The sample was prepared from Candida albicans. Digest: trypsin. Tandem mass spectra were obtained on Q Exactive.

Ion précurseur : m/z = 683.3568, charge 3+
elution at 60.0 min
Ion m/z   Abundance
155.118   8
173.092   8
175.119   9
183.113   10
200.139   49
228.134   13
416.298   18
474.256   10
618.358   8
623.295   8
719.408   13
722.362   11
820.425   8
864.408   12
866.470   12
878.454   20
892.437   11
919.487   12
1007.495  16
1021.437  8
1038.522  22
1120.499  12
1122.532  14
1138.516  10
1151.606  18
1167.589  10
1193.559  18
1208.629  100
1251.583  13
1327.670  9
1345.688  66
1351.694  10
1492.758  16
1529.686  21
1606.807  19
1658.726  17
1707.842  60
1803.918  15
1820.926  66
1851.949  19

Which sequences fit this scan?
NLLTNFHGLD[Carbamidomethyl]FTSDKLR
Estimated confidence: 90%

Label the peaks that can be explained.
y10 (1208.629), y11 (1345.688), y15 (1820.926), y14 (1707.842), a2 (200.139), y8 (1038.522), y13 (1606.807), y9 (1151.606), y3 (416.298), y12 (1492.758), y15-NH3 (1803.918), b2 (228.134), y6 (719.408), y7 (866.470), y1 (175.119), y11-H2O (1327.670), y5 (618.358)